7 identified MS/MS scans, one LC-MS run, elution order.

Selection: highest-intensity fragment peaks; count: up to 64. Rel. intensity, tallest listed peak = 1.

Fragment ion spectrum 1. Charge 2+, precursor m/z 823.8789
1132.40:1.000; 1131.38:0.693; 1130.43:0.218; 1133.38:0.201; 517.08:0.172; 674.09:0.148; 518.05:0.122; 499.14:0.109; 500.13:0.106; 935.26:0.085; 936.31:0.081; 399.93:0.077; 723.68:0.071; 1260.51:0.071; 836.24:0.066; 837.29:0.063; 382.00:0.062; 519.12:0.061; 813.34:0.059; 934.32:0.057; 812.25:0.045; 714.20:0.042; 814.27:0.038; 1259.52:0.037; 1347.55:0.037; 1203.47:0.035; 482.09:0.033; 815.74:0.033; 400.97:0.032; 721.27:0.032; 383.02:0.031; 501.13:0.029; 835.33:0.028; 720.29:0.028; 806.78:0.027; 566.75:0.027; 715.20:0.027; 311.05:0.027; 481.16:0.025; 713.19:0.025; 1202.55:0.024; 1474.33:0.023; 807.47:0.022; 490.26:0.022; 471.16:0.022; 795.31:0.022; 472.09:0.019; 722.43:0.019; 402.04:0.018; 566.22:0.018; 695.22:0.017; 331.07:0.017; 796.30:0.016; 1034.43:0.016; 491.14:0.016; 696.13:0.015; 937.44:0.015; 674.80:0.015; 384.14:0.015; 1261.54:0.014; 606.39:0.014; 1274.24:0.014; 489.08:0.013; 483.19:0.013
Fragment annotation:
* 490.26 = y4
* 720.29 = y6
* 835.33 = y7
* 934.32 = y8
* 1130.43 = y10
* 517.08 = b6
* 713.19 = b8
* 812.25 = b9
* 499.14 = b6-H2O
Sequence: SDVSGAPVVDDDDTVR, 90%

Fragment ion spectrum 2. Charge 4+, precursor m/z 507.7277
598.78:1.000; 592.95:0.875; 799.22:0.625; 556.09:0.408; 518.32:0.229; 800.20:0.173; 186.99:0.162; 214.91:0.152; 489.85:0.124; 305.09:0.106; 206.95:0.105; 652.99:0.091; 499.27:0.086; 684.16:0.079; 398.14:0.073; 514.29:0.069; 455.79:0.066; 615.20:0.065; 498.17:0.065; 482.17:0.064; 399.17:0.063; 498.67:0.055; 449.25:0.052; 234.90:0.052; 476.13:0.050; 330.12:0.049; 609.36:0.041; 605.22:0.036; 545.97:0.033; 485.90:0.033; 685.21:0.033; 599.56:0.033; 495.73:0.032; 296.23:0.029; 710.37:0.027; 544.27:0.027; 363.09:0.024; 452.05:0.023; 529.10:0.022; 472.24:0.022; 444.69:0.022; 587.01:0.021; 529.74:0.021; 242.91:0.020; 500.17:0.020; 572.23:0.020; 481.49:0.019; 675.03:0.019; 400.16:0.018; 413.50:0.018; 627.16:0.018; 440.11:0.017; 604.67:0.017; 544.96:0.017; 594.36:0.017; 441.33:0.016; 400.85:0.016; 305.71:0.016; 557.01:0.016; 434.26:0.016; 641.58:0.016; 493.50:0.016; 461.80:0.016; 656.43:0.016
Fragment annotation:
* 305.09 = y5^2
* 529.10 = y9^2
* 615.20 = y11^2
* 499.27 = y13^3
* 518.32 = y14^3
* 556.09 = y15^3
* 598.78 = y16^3
* 234.90 = b2
* 363.09 = b3
* 476.13 = b4
* 799.22 = b7
* 710.37 = b13^2
* 206.95 = a2
* 652.99 = b12^2 or y17^3
* 800.20 = b7 isotope
Sequence: AYQLGHEGDFDADPAHER, 99%

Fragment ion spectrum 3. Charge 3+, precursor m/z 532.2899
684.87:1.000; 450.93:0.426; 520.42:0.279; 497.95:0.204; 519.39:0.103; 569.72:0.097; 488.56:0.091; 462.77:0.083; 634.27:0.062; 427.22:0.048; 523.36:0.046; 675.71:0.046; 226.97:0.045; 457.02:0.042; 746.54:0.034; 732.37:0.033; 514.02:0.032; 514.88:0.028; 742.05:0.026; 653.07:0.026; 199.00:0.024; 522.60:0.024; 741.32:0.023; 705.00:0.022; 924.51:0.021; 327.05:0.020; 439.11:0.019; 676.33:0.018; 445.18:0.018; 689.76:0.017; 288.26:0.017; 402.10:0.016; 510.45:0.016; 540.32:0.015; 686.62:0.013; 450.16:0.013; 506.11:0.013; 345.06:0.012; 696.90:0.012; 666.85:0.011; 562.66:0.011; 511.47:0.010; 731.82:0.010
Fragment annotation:
* 427.22 = y8^2
* 519.39 = y10^2
* 569.72 = y11^2
* 634.27 = y12^2
* 684.87 = y13^2
* 741.32 = y14^2
* 226.97 = b2
* 457.02 = b4
* 742.05 = b7
* 675.71 = y13-H2O^2
* 450.93 = y13-H2O^3
* 732.37 = y14-H2O^2
* 488.56 = y14-H2O^3
* 199.00 = a2
* 462.77 = y9^2 or b9-H2O^2
Sequence: LLTETIAAENHGAVR, 99%

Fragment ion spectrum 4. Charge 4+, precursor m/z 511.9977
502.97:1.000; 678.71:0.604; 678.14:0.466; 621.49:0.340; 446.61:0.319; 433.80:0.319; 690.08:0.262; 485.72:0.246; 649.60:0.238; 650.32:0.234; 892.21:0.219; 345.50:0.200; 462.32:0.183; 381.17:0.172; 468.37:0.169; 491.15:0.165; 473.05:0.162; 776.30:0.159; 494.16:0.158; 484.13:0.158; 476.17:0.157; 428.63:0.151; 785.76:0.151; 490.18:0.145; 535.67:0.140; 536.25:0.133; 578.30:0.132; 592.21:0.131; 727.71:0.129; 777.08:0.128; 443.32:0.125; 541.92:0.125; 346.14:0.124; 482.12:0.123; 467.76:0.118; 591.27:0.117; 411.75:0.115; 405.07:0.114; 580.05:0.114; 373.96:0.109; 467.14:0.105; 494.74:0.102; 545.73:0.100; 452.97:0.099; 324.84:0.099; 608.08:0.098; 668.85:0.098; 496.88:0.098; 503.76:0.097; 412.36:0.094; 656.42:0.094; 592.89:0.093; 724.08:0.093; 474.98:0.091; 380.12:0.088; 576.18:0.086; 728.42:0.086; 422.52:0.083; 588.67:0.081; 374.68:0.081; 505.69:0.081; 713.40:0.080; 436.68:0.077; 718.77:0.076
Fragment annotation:
* 405.07 = y3
* 476.17 = y4
* 535.67 = y10^2
* 592.21 = y11^2
* 433.80 = y12^3
* 678.71 = y13^2
* 462.32 = b5
* 591.27 = y5 or b6
Sequence: AHPGVEVGDIVHVSGDADDR, 99%

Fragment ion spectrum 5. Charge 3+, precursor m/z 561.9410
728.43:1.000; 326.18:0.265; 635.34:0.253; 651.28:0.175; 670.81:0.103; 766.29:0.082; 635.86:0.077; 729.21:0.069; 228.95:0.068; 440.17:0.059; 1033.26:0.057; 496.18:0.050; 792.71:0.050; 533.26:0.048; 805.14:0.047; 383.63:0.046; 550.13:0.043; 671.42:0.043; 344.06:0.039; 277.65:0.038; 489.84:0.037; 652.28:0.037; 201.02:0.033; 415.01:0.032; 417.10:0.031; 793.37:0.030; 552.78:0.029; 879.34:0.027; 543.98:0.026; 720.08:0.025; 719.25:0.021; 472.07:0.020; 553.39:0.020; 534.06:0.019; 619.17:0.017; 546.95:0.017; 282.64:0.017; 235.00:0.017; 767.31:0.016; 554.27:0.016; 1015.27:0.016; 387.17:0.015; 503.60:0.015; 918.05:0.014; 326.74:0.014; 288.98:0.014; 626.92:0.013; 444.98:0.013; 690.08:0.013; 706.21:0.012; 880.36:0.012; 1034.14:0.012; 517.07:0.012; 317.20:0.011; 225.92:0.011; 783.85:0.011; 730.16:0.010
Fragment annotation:
* 417.10 = y3
* 277.65 = y4^2
* 651.28 = y5
* 766.29 = y6
* 383.63 = y6^2
* 879.34 = y7
* 440.17 = y7^2
* 489.84 = y8^2
* 533.26 = y9^2
* 635.34 = y11^2
* 670.81 = y12^2
* 728.43 = y13^2
* 792.71 = y14^2
* 228.95 = b2
* 344.06 = b3
* 415.01 = b4
* 805.14 = b8
* 1033.26 = b10
* 552.78 = y10-H2O^2
* 719.25 = y13-H2O^2
* 201.02 = a2
* 326.18 = y5^2 or b3-H2O
* 652.28 = y5 isotope
* 767.31 = y6 isotope
* 880.36 = y7 isotope
* 1034.14 = b10 isotope
Sequence: VEDAFGSVIDPHQNR, 99%

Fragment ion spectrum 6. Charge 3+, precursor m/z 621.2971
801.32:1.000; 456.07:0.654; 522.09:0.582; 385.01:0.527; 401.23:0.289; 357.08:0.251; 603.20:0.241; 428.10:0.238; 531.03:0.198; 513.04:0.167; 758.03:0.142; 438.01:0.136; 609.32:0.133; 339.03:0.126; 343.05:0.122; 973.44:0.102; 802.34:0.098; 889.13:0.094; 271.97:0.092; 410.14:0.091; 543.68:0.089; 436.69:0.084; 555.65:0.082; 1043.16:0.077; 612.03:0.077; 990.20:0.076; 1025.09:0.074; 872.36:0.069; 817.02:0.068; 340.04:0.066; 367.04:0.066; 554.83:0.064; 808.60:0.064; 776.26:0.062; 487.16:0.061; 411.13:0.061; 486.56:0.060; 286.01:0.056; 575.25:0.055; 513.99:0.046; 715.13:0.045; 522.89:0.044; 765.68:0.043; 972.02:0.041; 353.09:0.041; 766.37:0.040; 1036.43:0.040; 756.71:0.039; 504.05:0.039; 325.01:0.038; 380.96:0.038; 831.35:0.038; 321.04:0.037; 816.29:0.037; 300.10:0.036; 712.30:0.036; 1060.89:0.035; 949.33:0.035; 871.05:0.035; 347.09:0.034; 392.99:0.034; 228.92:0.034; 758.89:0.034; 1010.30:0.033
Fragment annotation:
* 347.09 = y3
* 575.25 = y5
* 801.32 = y7
* 401.23 = y7^2
* 872.36 = y8
* 436.69 = y8^2
* 973.44 = y9
* 543.68 = y10^2
* 831.35 = y15^2
* 339.03 = b6^2
* 776.26 = b7
* 889.13 = b8
* 522.09 = b10-H2O^2
* 428.10 = y8-NH3^2 or y8-H2O^2
* 531.03 = b10^2 or b5-NH3
* 802.34 = y7 isotope
Sequence: EAMTDEVITAPEDITAR, 99%

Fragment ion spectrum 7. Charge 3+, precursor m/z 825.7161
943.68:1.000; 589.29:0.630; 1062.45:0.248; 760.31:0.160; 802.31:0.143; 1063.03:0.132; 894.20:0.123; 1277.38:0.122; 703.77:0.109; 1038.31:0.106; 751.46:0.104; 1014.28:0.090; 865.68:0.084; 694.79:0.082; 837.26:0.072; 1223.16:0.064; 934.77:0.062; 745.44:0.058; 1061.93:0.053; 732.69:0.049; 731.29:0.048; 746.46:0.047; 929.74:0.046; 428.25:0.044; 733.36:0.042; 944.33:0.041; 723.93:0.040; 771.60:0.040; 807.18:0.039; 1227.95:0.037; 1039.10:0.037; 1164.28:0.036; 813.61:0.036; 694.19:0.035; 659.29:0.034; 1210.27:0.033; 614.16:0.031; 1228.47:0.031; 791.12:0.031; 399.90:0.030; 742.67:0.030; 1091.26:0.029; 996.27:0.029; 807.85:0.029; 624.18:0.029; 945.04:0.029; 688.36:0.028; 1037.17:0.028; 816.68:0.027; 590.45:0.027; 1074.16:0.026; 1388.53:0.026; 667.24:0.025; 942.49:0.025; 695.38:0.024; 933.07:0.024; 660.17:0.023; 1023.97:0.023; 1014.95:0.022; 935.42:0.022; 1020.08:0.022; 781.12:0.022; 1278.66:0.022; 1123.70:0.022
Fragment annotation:
* 589.29 = y5
* 688.36 = y6
* 745.44 = y7
* 802.31 = y8
* 1038.31 = y20^2
* 1123.70 = y22^2
* 1014.28 = b10
* 1228.47 = b12
* 865.68 = b17^2
* 894.20 = b18^2
* 943.68 = b19^2 or b9
* 590.45 = y5 isotope
Sequence: NDAVADEDLATIQDAMGGVPESTR, 90%

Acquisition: The study's record names Halobacterium salinarum and Homo sapiens. Experimental condition: strain: NRC-1; material: gas vesicle-depleted cell lysate; medium: complex Halobacterium medium with trace metals (CM+). The sample was digested using trypsin. Mass spectrometer LTQ Orbitrap, fragmentation CID. Fragment m/z values are accurate only to about 0.5.